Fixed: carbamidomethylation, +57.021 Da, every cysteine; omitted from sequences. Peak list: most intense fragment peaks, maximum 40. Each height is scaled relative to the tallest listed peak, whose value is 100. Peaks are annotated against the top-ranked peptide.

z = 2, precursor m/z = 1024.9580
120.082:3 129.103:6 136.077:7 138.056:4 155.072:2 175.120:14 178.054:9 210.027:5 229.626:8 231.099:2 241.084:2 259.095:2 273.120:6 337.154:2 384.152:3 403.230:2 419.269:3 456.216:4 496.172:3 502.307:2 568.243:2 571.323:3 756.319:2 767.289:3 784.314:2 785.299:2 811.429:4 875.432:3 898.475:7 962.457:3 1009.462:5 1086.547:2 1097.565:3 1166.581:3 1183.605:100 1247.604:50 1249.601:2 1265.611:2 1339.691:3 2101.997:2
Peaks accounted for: 1183.605 -> y_11-CH4SO; 1247.604 -> y_11; 175.120 -> y_1; 273.120 -> b_3; 811.429 -> y_7-CH4SO; 962.457 -> y_8; 875.432 -> y_7; 1339.691 -> y_13-CH4SO; 384.152 -> b_4-H2O; 785.299 -> b_8-NH3; 502.307 -> y_4; 784.314 -> b_8-H2O; 1086.547 -> y_10-CH4SO; 403.230 -> y_3
Candidates, best first: {"GNTEEDGVPSTSPM[Oxidation]EVLDR": "90%"}
Mods: oxidation on M14
Chemical formula: C82H133N23O36S
Theoretical neutral mass: 2047.9004 Da
Precursor error: +0.5 ppm
Intensity explained: 67%
From protein: Hamartin (TSC1, Q92574)
Precursor neutral mass: 2047.901 Da
Stretches of unproven order: G1-T3, E4-V8, P9-T11, P13-E15, L17-D18

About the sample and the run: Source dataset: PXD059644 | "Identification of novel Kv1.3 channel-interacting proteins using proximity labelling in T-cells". The sample material stems from Homo sapiens. The sample: strain: Jurkat clone E6-1; material: cells; medium: RPMI-1640 with 10% FBS. The sample was digested using trypsin. Tandem mass spectra were obtained on Q Exactive. The peak lists were processed by MaxQuant, which moves fragments of known charge to their 1+ m/z.